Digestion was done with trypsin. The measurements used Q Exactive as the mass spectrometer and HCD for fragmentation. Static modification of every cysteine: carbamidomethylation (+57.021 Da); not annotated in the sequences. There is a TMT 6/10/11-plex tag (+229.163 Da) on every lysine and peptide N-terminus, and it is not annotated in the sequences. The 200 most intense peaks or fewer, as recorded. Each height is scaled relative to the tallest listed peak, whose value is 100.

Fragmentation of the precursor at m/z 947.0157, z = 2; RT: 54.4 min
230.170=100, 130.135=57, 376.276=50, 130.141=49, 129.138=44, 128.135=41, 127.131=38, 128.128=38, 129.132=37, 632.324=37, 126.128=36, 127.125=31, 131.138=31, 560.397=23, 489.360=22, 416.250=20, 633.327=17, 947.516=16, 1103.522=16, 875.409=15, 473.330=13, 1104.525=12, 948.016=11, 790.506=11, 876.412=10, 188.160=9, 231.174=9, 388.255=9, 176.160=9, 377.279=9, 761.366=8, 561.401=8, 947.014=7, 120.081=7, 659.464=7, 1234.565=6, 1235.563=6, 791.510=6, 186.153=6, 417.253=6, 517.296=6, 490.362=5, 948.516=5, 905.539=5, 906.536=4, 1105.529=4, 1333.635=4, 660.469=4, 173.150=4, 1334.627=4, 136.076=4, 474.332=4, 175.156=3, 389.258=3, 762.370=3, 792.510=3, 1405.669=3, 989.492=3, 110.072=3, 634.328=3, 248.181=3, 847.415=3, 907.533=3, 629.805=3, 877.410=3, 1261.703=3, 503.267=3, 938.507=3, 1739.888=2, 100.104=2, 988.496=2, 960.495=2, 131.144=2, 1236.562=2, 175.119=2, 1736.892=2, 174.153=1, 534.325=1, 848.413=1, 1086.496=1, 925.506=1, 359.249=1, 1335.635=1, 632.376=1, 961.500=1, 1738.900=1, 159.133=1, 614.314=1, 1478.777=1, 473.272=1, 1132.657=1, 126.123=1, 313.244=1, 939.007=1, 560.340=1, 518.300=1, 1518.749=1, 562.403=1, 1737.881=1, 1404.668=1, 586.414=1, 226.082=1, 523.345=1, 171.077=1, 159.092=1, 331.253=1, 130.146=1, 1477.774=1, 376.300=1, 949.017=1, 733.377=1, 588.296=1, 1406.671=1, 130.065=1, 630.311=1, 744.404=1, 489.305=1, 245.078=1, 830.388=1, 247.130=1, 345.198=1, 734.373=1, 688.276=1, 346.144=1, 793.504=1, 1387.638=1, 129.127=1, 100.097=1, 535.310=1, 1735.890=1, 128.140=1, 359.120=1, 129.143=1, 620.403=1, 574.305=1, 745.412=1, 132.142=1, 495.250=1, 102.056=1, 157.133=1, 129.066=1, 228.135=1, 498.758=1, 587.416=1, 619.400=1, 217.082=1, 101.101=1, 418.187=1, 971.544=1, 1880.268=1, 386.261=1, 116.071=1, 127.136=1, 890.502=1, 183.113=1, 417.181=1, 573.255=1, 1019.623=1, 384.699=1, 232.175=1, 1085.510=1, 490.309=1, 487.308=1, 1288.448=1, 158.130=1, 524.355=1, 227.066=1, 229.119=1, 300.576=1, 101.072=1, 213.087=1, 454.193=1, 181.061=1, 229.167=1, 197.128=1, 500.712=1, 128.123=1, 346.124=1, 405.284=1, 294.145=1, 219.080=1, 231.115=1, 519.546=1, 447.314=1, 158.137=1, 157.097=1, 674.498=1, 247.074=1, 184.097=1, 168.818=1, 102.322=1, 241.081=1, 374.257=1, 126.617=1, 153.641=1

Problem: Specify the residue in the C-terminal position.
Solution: That is lysine (K).

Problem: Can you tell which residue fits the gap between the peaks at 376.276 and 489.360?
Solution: That is a gap of 113.084, so it matches leucine or isoleucine (L/I) (residue mass 113.084).

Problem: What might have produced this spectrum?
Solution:
* WTDENIDMVALK (prob. 0.99)

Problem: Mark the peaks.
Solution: immonium E (102.056), reporter ion (126.123), reporter ion (126.128), reporter ion (127.125), reporter ion (127.131), reporter ion (127.136), reporter ion (128.123), reporter ion (128.128), reporter ion (128.135), reporter ion (128.140), reporter ion (129.127), reporter ion (129.132), reporter ion (129.138), reporter ion (129.143), reporter ion (130.135), reporter ion (130.141), reporter ion (130.146), reporter ion (131.138), reporter ion (131.144), reporter ion iso1 (132.142), immonium W (159.092), internal-TD (217.082), internal-DM-CO (219.080), internal-DE-H2O (227.066), internal-NI (228.135), internal-ID (229.119), tag ion (230.170), internal-MV (231.115), tag ion iso1 (231.174), tag ion iso2 (232.175), internal-DE (245.078), internal-DM (247.074), internal-TDE (346.124), internal-DMV (346.144), internal-DEN (359.120), y_1-NH3 (359.249), y_1 (376.276), y_1 iso1 (377.279), a_1 (388.255), a_1 iso1 (389.258), b_1 (416.250), internal-DMVA (417.181), b_1 iso1 (417.253), a_2 (489.305), y_2 (489.360), y_2 iso1 (490.362), b_2 (517.296), b_2 iso1 (518.300), y_3 (560.397), y_3 iso1 (561.401), y_3 iso2 (562.403), b_3-H2O (614.314), b_3 (632.324), b_3 iso1 (633.327), b_3 iso2 (634.328), y_4 (659.464), y_4 iso1 (660.469), a_4 (733.377), b_4 (761.366), b_4 iso1 (762.370), y_5 (790.506), y_5 iso1 (791.510), y_5 iso2 (792.510), a_5 (847.415), a_5 iso1 (848.413), b_5 (875.409), b_5 iso1 (876.412), b_5 iso2 (877.410), y_6 (905.539), y_6 iso1 (906.536), y_6 iso2 (907.533), parent-NH3^2 (938.507), parent-NH3^2 iso1 (939.007), parent^2 (947.014), a_6 (960.495), a_6 iso1 (961.500), b_6 (988.496), b_7-H2O (1085.510), b_7-NH3 (1086.496), b_7 (1103.522), b_7 iso1 (1104.525), b_7 iso2 (1105.529), y_8 (1132.657), b_8 (1234.565), b_8 iso1 (1235.563), b_8 iso2 (1236.562), y_9 (1261.703), b_9 (1333.635), b_9 iso1 (1334.627), b_9 iso2 (1335.635), b_10-NH3 (1387.638), b_10 (1404.668), y_11 (1477.774), y_11 iso1 (1478.777)

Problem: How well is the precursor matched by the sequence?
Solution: From the calculated m/z, 947.0132, an error of +2.6 ppm follows.

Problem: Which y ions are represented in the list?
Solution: y1, y2, y3, y4, y5, y6, y8, y9 and y11.

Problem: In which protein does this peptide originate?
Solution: Cytoplasmic dynein 1 heavy chain 1 (Dync1h1, Q9JHU4), residues 2843 to 2854.